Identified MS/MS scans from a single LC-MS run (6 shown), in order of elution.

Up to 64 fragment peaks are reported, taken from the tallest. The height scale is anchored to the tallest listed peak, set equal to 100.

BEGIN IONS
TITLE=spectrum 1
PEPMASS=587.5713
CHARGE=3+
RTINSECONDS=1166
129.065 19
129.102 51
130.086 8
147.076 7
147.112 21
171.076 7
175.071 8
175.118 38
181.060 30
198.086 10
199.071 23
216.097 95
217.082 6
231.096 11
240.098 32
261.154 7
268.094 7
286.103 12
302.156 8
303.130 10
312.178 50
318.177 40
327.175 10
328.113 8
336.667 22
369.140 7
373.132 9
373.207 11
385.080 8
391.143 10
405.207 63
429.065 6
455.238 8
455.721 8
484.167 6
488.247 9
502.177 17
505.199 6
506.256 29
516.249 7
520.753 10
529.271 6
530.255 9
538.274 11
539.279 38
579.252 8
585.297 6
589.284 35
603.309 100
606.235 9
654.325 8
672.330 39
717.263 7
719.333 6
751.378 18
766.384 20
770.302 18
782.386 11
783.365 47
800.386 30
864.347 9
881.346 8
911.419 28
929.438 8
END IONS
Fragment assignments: 129.102 y(1)-H2O | 130.086 y(1)-NH3 | 147.076 int SS-CO | 147.112 y(1) | 175.071 int SS | 198.086 b(2)-H2O | 199.071 b(2)-NH3 | 216.097 b(2) | 217.082 int DT | 231.096 int TE | 261.154 y(3) | 286.103 b(3)-NH3 | 302.156 y(7)^2 | 303.130 b(3) | 318.177 y(4) | 336.667 y(8)-H3PO4^2 | 373.132 b(4)-NH3 | 391.143 int SSDT | 405.207 y(5) | 488.247 y(6)-H2O | 505.199 y(10)-NH3^2 | 506.256 y(6) | 585.297 y(7)-H2O | 603.309 y(7) | 606.235 b(6) | 672.330 y(8)-H3PO4 | 717.263 b(7)-H2O | 770.302 y(8) | 800.386 y(9)-H3PO4 | 881.346 y(9)-NH3
What it could be:
1) SQSSDTEQQS[Phospho]PTSGGGK (near certain, 99%)
PTMs: phosphorylation on S10 | Order taken from the database: S1-Q2, S4-T6, E7-Q9

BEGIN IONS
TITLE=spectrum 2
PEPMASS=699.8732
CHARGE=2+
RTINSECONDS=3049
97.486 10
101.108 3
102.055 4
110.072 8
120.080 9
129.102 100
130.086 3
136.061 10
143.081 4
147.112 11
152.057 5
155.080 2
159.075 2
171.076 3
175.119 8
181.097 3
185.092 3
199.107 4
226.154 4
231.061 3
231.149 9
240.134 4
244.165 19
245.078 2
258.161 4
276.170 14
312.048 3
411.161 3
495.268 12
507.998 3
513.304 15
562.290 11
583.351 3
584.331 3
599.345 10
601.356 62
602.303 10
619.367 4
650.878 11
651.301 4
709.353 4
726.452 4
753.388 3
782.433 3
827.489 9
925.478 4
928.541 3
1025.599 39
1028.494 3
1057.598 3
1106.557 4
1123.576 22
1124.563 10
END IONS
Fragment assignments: 101.108 a(1) | 120.080 imm F | 129.102 y(1)-H2O | 130.086 y(1)-NH3 | 147.112 y(1) | 226.154 y(2)-H2O | 244.165 y(2) | 258.161 b(2)-H2O | 276.170 b(2) | 411.161 y(3) | 513.304 y(10)-H3PO4^2 | 562.290 y(10)^2 | 650.878 precursor-H3PO4^2 | 726.452 y(7)-H3PO4 | 753.388 y(6) | 827.489 y(8)-H3PO4 | 925.478 y(8) | 928.541 y(9)-H3PO4 | 1025.599 y(10)-H3PO4 | 1057.598 b(10)-H3PO4 | 1123.576 y(10)
What it could be:
1) KFPTTATKIS[Phospho]PK (near certain, 98%)
PTMs: phosphorylation on S10 | Order taken from the database: K1-F2, P3-T4, T5-A6, T7-I9

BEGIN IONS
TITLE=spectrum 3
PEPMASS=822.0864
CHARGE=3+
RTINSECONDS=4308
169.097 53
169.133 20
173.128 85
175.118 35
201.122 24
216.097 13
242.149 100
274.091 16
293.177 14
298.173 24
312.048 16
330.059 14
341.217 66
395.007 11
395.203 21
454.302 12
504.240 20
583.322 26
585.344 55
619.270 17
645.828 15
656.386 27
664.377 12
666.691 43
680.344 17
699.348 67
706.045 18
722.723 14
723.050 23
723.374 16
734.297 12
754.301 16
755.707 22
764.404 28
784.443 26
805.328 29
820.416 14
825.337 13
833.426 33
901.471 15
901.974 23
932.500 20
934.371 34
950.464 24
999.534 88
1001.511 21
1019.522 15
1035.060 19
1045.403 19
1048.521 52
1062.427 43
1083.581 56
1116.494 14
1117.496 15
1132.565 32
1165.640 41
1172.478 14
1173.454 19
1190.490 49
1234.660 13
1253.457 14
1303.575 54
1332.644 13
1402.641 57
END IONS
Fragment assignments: 173.128 a(2) | 175.118 y(1) | 201.122 b(2) | 293.177 y(5)^2 | 298.173 b(3) | 583.322 y(12)^2 | 585.344 y(5) | 656.386 y(6) | 784.443 y(7) | 901.471 y(18)-H3PO4^2 | 901.974 y(18)-H3PO4^2 iso1 | 950.464 y(18)^2 | 999.534 y(20)-H3PO4^2 | 1035.060 y(21)-H3PO4^2 | 1048.521 y(20)^2 | 1083.581 y(22)-H3PO4^2 | 1132.565 y(22)^2 | 1165.640 y(12) | 1234.660 y(13)-H3PO4 | 1332.644 y(13)
What it could be:
1) SLPAPVAQRPDS[Phospho]PGGGLQAPGQKR (very likely, 90%)
PTMs: phosphorylation on S12 | Order taken from the database: S1-L2, P5-V6, A7-D11, P13-L17, P20-K23

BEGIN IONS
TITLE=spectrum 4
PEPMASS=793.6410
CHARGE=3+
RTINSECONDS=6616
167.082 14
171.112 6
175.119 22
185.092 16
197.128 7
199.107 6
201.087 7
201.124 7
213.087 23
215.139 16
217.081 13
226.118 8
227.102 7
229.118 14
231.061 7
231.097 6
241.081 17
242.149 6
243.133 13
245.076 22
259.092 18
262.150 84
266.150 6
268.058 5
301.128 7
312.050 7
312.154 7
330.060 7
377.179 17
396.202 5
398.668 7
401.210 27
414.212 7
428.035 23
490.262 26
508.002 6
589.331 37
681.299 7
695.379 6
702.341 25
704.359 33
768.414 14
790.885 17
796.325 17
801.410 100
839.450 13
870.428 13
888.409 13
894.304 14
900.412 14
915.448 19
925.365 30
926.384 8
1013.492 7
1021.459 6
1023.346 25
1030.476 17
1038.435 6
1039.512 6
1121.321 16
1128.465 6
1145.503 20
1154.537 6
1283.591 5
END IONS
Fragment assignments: 175.119 y(1) | 185.092 int PD-CO | 201.124 int LD-CO | 213.087 int PD | 215.139 int EL-CO | 217.081 int ED-CO | 229.118 int LD | 231.061 int DD | 243.133 int EL | 245.076 int ED | 262.150 y(2) | 301.128 b(2) | 312.154 int PDV | 377.179 y(3) | 396.202 b(3)-H2O | 401.210 y(7)^2 | 414.212 b(3) | 490.262 y(4) | 589.331 y(5) | 704.359 y(6) | 801.410 y(7) | 894.304 b(7)-H3PO4 | 915.448 y(8) | 1023.346 b(8)-H3PO4 | 1030.476 y(9) | 1121.321 b(8) | 1128.465 y(10)-NH3 | 1145.503 y(10)
What it could be:
1) HYLS[Phospho]S[Phospho]EDELDDNPDVLDSR (near certain, 99%)
PTMs: phosphorylation on S4 and phosphorylation on S5 | Order taken from the database: H1-Y2, S4-E8

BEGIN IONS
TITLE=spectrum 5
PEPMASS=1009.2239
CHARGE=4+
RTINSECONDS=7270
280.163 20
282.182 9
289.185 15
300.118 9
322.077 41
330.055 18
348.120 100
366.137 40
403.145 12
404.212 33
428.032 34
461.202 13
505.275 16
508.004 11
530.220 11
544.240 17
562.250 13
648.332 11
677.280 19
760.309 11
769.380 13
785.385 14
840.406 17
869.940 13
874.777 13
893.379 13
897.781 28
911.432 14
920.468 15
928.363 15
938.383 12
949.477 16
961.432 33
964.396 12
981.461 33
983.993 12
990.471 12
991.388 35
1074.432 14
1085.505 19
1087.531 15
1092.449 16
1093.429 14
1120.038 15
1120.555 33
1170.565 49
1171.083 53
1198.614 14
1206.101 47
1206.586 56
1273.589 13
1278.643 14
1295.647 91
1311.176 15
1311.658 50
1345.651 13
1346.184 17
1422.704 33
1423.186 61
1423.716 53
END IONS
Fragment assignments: 282.182 int PLA | 289.185 y(3) | 322.077 int PGS[Phospho] | 348.120 b(3) | 403.145 int SEDA | 404.212 y(4) | 461.202 b(4) | 544.240 b(5)-H2O | 562.250 b(5) | 648.332 y(13)^2 | 760.309 b(7)-H2O | 769.380 y(7) | 840.406 y(8) | 869.940 y(17)^2 | 964.396 b(9) | 981.461 y(29)^3 | 1074.432 b(10)-H2O | 1085.505 y(11) | 1092.449 b(10) | 1120.038 y(22)^2 | 1170.565 y(23)^2 | 1198.614 y(12) | 1206.101 y(24)^2 | 1278.643 y(13)-NH3 | 1295.647 y(13) | 1311.176 y(26)^2 | 1345.651 y(27)-H3PO4^2 | 1422.704 y(29)-H3PO4^2 | 1423.186 y(28)^2
What it could be:
1) SEMLTSEDAQPGS[Phospho]PLATGTDQVSLDKPLSSAAHLDDAAK (very likely, 90%)
PTMs: phosphorylation on S13 | Order taken from the database: S1-M3, S6-A9, G12-S13, P14-L15, G18-V22, S23-K26, S29-A31, H33-D35, A37-K39

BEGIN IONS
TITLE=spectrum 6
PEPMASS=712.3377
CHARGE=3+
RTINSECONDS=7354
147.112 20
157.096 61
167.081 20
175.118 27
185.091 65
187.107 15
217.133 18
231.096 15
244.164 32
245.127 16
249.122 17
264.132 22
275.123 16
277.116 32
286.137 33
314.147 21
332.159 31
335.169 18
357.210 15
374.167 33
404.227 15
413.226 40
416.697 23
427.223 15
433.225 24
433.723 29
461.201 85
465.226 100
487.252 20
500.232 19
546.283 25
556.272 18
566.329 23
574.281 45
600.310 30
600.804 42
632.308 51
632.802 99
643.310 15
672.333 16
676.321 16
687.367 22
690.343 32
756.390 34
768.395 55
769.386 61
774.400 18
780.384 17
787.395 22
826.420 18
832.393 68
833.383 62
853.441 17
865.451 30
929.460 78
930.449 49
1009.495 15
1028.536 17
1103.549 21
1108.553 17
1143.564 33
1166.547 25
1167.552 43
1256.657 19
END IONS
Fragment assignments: 157.096 a(2) | 167.081 b(2)-H2O | 175.118 y(1) | 185.091 b(2) | 217.133 int PF-CO | 245.127 int PF | 249.122 int FE-CO | 277.116 int FE | 314.147 b(3)-H2O | 332.159 b(3) | 374.167 int PFE | 416.697 y(7)^2 | 433.225 y(8)-CH4SO^2 | 461.201 b(4) | 465.226 y(8)^2 | 487.252 int PFEI | 556.272 b(5)-H2O | 574.281 b(5) | 632.308 y(12)-H3PO4^2 | 687.367 b(6) | 756.390 b(7)-H2O | 768.395 y(7)-CH4SO | 774.400 b(7) | 832.393 y(7) | 853.441 b(8)-H2O | 865.451 y(8)-CH4SO | 1108.553 b(11)-H3PO4 | 1166.547 y(11)-H3PO4
What it could be:
1) SPFEIISPPAS[Phospho]PPEM[Oxidation]VGQR (very likely, 95%)
PTMs: phosphorylation on S11 and oxidation on M15 | Order taken from the database: S1-P2, P8-S11, P13-Q18

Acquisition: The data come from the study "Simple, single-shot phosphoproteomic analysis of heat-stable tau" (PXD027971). Species in the dataset: Macaca mulatta and Rattus norvegicus. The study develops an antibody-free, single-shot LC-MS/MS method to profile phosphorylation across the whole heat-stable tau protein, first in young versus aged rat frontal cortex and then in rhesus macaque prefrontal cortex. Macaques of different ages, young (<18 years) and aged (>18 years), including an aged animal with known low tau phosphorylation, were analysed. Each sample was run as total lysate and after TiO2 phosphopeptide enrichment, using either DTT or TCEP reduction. Conditions of this sample: material: dorsolateral prefrontal cortex; time: 7 years of age; age group: young; extract: heat-stable fraction, TiO2 phosphopeptide enrichment. Proteins were subjected to digestion with trypsin. Data acquired on Q Exactive.